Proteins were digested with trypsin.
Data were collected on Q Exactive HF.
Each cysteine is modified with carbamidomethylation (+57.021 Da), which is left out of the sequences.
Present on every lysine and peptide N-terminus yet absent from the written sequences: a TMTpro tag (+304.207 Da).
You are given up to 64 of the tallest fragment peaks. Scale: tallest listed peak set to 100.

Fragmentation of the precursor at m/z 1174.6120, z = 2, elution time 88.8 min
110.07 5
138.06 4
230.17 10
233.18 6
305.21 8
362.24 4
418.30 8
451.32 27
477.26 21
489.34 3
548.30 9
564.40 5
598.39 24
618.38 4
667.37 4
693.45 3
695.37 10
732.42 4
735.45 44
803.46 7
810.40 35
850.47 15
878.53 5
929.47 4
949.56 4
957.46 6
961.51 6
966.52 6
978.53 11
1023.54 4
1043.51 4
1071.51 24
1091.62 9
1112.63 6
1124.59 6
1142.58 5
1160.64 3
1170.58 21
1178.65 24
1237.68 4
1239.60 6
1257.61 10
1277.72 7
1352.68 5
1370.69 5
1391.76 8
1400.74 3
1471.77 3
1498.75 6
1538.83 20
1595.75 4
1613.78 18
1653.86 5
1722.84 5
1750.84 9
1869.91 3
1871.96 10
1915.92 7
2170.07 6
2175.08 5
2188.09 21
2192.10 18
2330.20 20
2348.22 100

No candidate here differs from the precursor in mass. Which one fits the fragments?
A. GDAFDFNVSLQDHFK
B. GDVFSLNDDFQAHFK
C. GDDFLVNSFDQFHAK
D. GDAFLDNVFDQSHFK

Candidate A: GDAFDFNVSLQDHFK. b and y ion matches: 25 for A, 8 for B, 4 for C and 11 for D.

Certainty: secure, 99%
Fragment matches: 2348.22 precursor | 735.45 y3 | 810.40 b5 | 451.32 y1 | 1178.65 y7 | 1071.51 b7 | 598.39 y2 | 477.26 b2 | 1170.58 b8 | 1538.83 y10 | 1613.78 b12 | 850.47 y4 | 978.53 y5 | 1257.61 b9 | 695.37 b4 | 1871.96 y13 | 1091.62 y6 | 1750.84 b13 | 548.30 b3 | 305.21 intact tag | 1391.76 y9 | 1277.72 y8 | 1498.75 b11 | 957.46 b6 | 1239.60 b9-H2O | 961.51 y5-NH3 | 1352.68 b10-H2O | 1653.86 y11 | 110.07 H immonium | 1142.58 a8 | 1370.69 b10 | 1722.84 a13 | 929.47 a6 | 362.24 b1 | 667.37 a4 | 1043.51 a7 | 1160.64 y7-H2O